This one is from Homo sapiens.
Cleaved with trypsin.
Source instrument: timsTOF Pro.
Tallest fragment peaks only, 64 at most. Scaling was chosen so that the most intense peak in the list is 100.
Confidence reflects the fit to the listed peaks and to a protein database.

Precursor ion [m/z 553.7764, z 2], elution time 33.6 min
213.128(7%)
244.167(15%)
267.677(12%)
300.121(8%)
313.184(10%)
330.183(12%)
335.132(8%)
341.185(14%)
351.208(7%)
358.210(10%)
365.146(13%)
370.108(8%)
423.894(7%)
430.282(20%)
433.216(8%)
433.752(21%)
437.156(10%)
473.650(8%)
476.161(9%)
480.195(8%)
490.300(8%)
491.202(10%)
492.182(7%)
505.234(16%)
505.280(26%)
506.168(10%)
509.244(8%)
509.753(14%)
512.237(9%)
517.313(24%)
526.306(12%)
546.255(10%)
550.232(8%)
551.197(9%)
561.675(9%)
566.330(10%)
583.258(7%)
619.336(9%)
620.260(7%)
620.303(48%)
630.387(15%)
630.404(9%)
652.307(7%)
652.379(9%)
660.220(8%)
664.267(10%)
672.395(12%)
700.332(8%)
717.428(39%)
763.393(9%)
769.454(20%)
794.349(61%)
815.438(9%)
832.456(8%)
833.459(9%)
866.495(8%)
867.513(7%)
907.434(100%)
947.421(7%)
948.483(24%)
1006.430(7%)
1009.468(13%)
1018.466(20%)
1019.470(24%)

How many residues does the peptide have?
Peptide length = 9 residues.

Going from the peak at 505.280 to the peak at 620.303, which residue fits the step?
With a residue mass of 115.027, aspartate (D) matches the gap of 115.023.

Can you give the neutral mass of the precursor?
1105.538 Da, from (m/z − 1.00728) × 2.

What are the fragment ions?
244.167 [y(2)], 358.210 [y(3)], 505.280 [y(4)], 620.303 [y(5)], 794.349 [y(6)], 907.434 [y(7)], 313.184 [b(3)], 341.185 [y(3)-NH3], 1018.466 [y(8)-NH3], 509.244 [y(8)-H2O²⁺], 550.232 [int(LC(+71.04)DF)], 1019.470 [y(8)-NH3 isotope]

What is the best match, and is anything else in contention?
AQLC(+71.04)DFNPK (prob. 99%)

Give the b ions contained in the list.
b3.

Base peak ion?
The m/z 907.434 peak is y(7), meaning the last 7 residues (LCDFNPK), charge 1+.